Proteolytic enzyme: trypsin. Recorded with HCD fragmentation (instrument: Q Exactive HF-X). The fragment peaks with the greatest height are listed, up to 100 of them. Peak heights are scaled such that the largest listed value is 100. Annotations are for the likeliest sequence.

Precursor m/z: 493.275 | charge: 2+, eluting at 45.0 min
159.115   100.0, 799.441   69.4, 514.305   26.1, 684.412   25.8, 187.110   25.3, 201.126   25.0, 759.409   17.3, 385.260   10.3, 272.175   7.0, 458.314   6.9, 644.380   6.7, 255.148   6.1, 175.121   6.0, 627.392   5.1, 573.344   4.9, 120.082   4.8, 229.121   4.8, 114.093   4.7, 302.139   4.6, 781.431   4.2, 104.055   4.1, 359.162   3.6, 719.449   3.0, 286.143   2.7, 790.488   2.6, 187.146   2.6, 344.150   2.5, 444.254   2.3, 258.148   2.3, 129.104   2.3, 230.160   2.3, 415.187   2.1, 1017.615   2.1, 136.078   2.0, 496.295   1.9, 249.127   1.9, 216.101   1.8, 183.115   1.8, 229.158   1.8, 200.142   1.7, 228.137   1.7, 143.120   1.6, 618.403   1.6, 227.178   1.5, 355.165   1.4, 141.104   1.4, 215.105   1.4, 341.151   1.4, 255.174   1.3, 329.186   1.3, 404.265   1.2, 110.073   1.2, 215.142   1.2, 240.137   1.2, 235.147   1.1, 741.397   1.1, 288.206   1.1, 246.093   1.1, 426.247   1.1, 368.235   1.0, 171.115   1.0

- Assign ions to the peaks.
  m/z 175.121: y1
m/z 272.175: y2
m/z 385.260: y3
m/z 514.305: y4
m/z 627.392: y5
m/z 684.412: y6
m/z 799.441: y7
m/z 187.110: b2
m/z 302.139: b3
m/z 359.162: b4
m/z 255.148: y2-NH3
m/z 368.235: y3-NH3
m/z 496.295: y4-H2O
m/z 781.431: y7-H2O
m/z 341.151: b4-H2O
m/z 159.115: a2
m/z 143.120: GI-CO internal
m/z 171.115: GI internal
m/z 215.105: VD internal
m/z 286.143: DGI internal

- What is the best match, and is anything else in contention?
  SVDGIELPR (confidence 99%)
Likely interfering peptide: DLDADGIIR, 2+, precursor 494.26. Ions: b2 229.121, y2 288.206, b3 344.150, b4 415.187, y4 458.314, y5 573.344, y6 644.380, y7 759.409